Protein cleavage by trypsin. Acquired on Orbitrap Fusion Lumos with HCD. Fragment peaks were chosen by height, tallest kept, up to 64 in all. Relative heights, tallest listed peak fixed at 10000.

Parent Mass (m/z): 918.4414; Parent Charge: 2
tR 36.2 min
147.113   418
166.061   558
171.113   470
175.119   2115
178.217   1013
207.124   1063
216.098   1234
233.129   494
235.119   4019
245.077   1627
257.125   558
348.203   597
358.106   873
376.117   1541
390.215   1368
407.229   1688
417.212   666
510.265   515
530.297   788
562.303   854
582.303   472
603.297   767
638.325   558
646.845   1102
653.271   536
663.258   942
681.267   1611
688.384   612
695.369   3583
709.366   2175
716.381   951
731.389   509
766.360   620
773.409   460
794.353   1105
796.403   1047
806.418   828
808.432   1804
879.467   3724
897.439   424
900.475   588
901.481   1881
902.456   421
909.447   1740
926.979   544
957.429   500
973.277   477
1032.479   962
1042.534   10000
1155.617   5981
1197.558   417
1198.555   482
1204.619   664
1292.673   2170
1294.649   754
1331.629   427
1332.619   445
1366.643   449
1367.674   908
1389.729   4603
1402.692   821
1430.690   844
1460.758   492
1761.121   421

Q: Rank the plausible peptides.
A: EDMAPHIYAVAQTAYR 99%

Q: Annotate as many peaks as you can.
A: {"171.113": "int. AV", "175.119": "y1", "207.124": "int. PH-CO", "235.119": "int. PH", "245.077": "b2", "348.203": "int. PHI", "358.106": "b3-H2O", "376.117": "b3", "510.265": "y4", "582.303": "int. PHIYA", "638.325": "y5", "646.845": "y11^2", "653.271": "a6", "663.258": "b6-H2O", "681.267": "b6", "695.369": "y12^2", "709.366": "y6", "766.360": "a7", "794.353": "b7", "796.403": "y14^2", "808.432": "y7", "879.467": "y8", "909.447": "prec-H2O^2", "1042.534": "y9", "1155.617": "y10", "1198.555": "b11", "1292.673": "y11", "1389.729": "y12", "1460.758": "y13"}

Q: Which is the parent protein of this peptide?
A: Unconventional myosin-XVIIIa (MYO18A, Q92614), residues 468 to 483.

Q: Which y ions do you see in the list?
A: y1, y4, y5, y6, y7, y8, y9, y10, y11, y12, y13 and y14.